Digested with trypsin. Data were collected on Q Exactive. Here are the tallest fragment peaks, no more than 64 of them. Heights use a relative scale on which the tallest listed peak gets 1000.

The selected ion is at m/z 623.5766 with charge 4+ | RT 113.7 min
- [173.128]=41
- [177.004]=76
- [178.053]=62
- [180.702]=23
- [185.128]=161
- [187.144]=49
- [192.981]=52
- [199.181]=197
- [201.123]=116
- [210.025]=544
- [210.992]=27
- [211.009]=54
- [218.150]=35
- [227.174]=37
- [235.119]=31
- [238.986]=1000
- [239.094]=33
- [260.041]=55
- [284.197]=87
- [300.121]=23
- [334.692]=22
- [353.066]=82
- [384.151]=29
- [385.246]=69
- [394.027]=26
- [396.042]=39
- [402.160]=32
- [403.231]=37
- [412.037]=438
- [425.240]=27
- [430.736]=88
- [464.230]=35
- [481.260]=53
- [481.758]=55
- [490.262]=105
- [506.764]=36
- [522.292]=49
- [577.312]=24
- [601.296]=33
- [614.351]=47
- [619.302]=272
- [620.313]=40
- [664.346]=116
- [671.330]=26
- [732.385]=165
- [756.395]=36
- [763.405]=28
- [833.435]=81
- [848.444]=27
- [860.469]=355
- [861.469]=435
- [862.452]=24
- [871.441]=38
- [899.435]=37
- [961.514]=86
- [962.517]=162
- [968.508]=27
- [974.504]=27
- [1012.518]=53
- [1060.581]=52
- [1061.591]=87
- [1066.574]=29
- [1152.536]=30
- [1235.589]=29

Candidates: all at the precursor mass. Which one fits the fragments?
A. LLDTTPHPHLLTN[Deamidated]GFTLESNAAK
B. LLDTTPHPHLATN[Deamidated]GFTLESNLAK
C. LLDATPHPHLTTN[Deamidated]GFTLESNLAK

Answer A: LLDTTPHPHLLTN[Deamidated]GFTLESNAAK. The b and y ions that match come to 12 for A, 5 for B and 2 for C.

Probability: 95%
Ions assigned:
  218.150 y2
  403.231 y4
  490.262 y5
  619.302 y6
  732.385 y7
  833.435 y8
  1152.536 y11
  974.504 y18++
  227.174 b2
  1012.518 b9
  506.764 b9++
  756.395 b14++
  201.123 y2-NH3
  601.296 y6-H2O
  1235.589 y12-H2O
  848.444 y16-H2O++
  425.240 b4-H2O
  871.441 b16-H2O++
  199.181 a2
  402.160 int(ESNA)